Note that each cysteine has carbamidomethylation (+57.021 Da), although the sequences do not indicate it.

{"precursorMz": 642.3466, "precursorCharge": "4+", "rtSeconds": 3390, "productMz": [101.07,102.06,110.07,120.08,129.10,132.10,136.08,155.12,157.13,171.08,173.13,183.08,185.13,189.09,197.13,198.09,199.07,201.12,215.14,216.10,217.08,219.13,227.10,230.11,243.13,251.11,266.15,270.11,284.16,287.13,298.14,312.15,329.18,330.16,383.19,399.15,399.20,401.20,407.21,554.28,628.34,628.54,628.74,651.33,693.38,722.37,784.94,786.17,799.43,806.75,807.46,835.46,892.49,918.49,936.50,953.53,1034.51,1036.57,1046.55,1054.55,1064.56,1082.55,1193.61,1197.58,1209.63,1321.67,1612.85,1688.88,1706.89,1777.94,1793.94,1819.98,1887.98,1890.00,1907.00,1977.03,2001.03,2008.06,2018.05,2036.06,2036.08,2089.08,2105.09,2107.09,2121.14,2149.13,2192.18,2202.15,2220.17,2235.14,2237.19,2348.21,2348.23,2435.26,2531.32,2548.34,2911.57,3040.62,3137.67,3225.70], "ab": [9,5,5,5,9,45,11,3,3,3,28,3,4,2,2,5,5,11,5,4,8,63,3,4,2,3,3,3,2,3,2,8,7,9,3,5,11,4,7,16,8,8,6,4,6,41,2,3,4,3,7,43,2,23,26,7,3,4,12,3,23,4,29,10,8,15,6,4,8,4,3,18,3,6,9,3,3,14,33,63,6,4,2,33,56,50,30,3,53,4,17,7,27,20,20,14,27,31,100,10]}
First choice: (ac)-AHRFPALTQEQKKELSEIAQSI
Estimated confidence: very strong
Chemical formula: C113H184N32O36; Mass error: +0.9 ppm; Share of listed intensity explained: 64%; Bond coverage: 18 of 21; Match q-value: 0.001; From protein: Fructose-bisphosphate aldolase B (ALDOB, P05062); Location: 2-23; Organism: Homo sapiens; Measured neutral mass: 2565.357 Da; Order not fixed by the main ion series: A1-H2, K12-E14
Explained peaks: 219.13 = y2 | 2036.06 = b17 | 2121.14 = a18 | 2220.17 = b19 | 2149.13 = b18 | 132.10 = y1 | 835.46 = b7 | 722.37 = b6 | 2018.05 = b17-H2O | 2192.18 = a19 | 1193.61 = b10 | 2348.23 = b20 | 936.50 = b8 | 918.49 = b8-H2O | 1064.56 = b9 | 2435.26 = b21 | 1819.98 = b15 | 554.28 = b4 | 1321.67 = b11 | 2008.06 = a17 | 1046.55 = b9-H2O | 201.12 = y2-H2O | 330.16 = y3-NH3 | 1907.00 = b16 | 217.08 = SE internal | 1209.63 = b21-NH3^2 | 1706.89 = b14 | 329.18 = y3-H2O | 407.21 = b3 | 807.46 = a7 | 1612.85 = y14-H2O | 110.07 = immonium H | 199.07 = SE-H2O internal | 102.06 = immonium E | 120.08 = immonium F | 215.14 = LT internal | 198.09 = QS-H2O internal | 401.20 = y4-NH3 | 651.33 = b5 | 1036.57 = a9 | 1688.88 = b14-H2O | 230.11 = TQ internal | 216.10 = QS internal | 185.13 = AL internal | 287.13 = AQS internal | 251.11 = b2 | 2202.15 = b19-H2O | 157.13 = AL-CO internal | 243.13 = EL internal | 197.13 = LT-H2O internal | 189.09 = SE-CO internal

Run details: Species sampled: Homo sapiens. Sample details: material: jejunum biopsy tissue; extract: peptides, guanidine HCl homogenate, acetonitrile precipitation, HLB solid phase extraction, reduced and alkylated. No enzymatic digestion preceded the measurement of these peptides. MS/MS acquired on Q Exactive.